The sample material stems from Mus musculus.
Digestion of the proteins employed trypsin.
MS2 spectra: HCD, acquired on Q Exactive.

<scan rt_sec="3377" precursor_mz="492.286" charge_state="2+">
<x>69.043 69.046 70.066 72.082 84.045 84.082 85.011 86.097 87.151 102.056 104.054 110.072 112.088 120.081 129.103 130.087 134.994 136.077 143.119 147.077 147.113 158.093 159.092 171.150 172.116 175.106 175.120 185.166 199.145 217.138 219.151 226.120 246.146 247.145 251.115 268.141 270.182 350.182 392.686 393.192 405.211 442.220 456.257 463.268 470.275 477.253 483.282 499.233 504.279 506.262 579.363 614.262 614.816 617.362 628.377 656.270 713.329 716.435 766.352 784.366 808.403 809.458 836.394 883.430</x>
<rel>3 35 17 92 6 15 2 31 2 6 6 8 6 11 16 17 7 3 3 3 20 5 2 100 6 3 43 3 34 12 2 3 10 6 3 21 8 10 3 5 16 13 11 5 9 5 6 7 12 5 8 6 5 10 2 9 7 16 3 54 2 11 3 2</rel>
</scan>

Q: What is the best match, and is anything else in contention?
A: [Gln->pyro-Glu]-QRVLVTER, confident

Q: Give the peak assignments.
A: y1 175.120; y3 405.211; y4 504.279; y5 617.362; y6 716.435; b2 268.141; b5 579.363; b7 809.458; y1-NH3 158.093; b2-NH3 251.115; b3-NH3 350.182; b4-NH3 463.268; a1 84.045; precursor-H2O^2 483.282; imm V 72.082; imm L/I 86.097; imm E 102.056; imm R-NH3 112.088

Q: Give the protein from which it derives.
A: Haptoglobin (Hp, Q61646), residues 195 to 202.

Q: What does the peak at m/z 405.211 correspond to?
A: m/z 405.211 is labelled y3, which refers to the last 3 residues (TER), charge 1+.